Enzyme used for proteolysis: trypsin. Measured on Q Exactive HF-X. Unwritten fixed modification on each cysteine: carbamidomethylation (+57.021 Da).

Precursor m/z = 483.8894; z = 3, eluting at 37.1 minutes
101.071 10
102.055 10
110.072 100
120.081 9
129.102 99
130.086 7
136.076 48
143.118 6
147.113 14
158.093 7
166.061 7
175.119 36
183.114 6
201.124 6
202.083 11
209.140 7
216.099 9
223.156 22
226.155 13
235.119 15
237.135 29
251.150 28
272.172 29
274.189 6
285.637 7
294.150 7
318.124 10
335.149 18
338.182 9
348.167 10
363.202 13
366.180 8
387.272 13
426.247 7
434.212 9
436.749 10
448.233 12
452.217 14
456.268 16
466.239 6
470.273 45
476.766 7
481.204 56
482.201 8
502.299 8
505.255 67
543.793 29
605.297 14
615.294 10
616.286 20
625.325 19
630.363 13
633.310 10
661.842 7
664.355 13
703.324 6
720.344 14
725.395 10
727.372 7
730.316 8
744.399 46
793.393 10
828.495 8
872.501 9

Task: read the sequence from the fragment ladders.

The precursor sits at m/z 483.8894 with charge 3+, so the neutral mass is 1448.646 Da.

y fragments, read from the C-terminus, starting with one water and one proton (19.018):
y1 175.119: +156.101 = R
y2 335.149: +160.030 = C(+57.02)
y3 448.233: +113.084 = L/I
y4 505.255: +57.022 = G
y5 633.310: +128.055 = Q
y6 720.344: +87.034 = S
From the last y ion to the intact peptide (MH+): 729.31 = an unassigned stretch

b series read N-terminus first; origin at a proton (1.007):
b2 237.135: +236.128 = possibly H + V
b3 338.182: +101.047 = T
b5 615.294: +277.112 = possibly N + Y
b6 730.316: +115.022 = D

Result: [236.128]T[277.112]DSQGLCR, incomplete where a mass is shown. Each L may be isoleucine.

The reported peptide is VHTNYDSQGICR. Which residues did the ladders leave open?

236.128 Da is VH, whose residues add up to 236.127.
277.112 Da is NY, whose residues add up to 277.106.
Its calculated mass is 1448.647 Da, and the precursor gives 1448.646.

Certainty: high
Peak assignments:
175.119,y1
335.149,y2
448.233,y3
505.255,y4
633.310,y5
720.344,y6
237.135,b2
338.182,b3
615.294,b5
730.316,b6
158.093,y1-NH3
318.124,y2-NH3
616.286,y5-NH3
703.324,y6-NH3
434.212,b4-H2O
209.140,a2
101.071,imm(Q)
110.072,imm(H)
136.076,imm(Y)